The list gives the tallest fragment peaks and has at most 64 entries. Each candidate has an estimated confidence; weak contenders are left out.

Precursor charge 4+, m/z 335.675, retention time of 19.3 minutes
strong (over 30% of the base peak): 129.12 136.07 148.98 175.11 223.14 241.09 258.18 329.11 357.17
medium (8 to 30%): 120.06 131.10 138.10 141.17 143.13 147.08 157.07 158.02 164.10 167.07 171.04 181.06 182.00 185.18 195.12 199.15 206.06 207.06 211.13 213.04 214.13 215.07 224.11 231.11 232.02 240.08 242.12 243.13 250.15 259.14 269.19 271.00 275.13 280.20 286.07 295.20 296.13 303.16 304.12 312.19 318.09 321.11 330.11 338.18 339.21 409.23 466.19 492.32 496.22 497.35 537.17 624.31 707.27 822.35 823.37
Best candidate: TRVPDM(ox)SAYRK [almost certain]
PTMs: oxidation on M6
Elemental formula: C56H94N18O18S
Theoretical neutral mass: 1338.6714 Da
Matched intensity: 39%
Bond coverage: 7 of 10
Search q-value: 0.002
Protein: Leucine-responsive regulatory protein (lrp, P0ACJ2)
Observed mass: 1338.671 Da
Order not shown by the fragments: T1-R2, P4-M6
Fragment ions: 147.08 [y1 +K], 303.16 [y2 +R], 466.19 [y3 +Y], 537.17 [y4 +A], 624.31 [y5 +S], 492.32 [y8^2 +PDM(ox)], 258.18 [b2 +TR], 357.17 [b3 +V], 129.12 [y1-18], 240.08 [b2-18], 241.09 [b2-17], 329.11 [a3], 136.07 [imm Y]

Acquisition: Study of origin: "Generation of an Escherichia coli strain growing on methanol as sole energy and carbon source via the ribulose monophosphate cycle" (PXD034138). This sample is of Escherichia coli origin. The study compares the proteome of an ancestral methanol-dependent Escherichia coli strain (BW25113 ΔfrmA ΔtpiA expressing mdh, hps and phi) grown on methanol plus pyruvate with that of an evolved synthetic methylotroph grown on methanol alone. Five biological replicate cultures per strain were harvested at mid-exponential phase and analysed by label-free proteomics. Proteolysis: trypsin. The experiment used Orbitrap Fusion Lumos as its mass spectrometer. MS2 resolution: low (0.5 m/z tolerance).